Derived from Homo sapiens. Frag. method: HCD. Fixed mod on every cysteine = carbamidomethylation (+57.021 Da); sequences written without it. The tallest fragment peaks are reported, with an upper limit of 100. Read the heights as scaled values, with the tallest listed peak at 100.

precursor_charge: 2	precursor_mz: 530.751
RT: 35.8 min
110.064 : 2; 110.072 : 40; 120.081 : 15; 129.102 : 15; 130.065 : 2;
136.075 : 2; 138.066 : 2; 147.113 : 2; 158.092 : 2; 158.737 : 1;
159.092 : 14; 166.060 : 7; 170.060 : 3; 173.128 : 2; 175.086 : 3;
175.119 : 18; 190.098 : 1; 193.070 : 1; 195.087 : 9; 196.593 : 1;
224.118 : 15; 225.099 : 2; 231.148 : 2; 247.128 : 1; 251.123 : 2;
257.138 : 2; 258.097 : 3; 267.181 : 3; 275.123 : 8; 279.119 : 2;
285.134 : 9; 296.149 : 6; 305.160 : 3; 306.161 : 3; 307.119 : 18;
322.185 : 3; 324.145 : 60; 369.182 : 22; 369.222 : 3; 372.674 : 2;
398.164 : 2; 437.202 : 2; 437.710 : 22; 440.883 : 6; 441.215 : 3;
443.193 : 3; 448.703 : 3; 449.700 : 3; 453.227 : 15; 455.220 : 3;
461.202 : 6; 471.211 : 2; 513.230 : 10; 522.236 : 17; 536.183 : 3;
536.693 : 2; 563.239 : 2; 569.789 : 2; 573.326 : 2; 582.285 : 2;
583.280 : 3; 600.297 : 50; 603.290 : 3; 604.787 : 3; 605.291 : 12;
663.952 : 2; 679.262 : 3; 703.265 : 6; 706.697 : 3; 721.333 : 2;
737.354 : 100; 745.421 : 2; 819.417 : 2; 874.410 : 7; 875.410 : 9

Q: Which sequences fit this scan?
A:
1. WHHFMFR, probability 0.99

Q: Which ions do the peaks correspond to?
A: y1 (175.119), y2 (322.185), y3 (453.227), y4 (600.297), y5 (737.354), y5++ (369.182), y6 (874.410), y6++ (437.710), b2 (324.145), b3 (461.202), y1-NH3 (158.092), y2-NH3 (305.160), y4-H2O (582.285), b3-H2O (443.193), a2 (296.149), precursor-NH3++ (522.236), internal HH-CO (247.128), internal HF-CO (257.138), internal HH (275.123), internal HF (285.134), internal HFMF (563.239), H immonium (110.072), F immonium (120.081), W immonium (159.092)

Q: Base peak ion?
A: At m/z 737.354: y5, corresponding to the last 5 residues (HFMFR), charge 1+.

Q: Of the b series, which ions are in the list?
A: b2 and b3.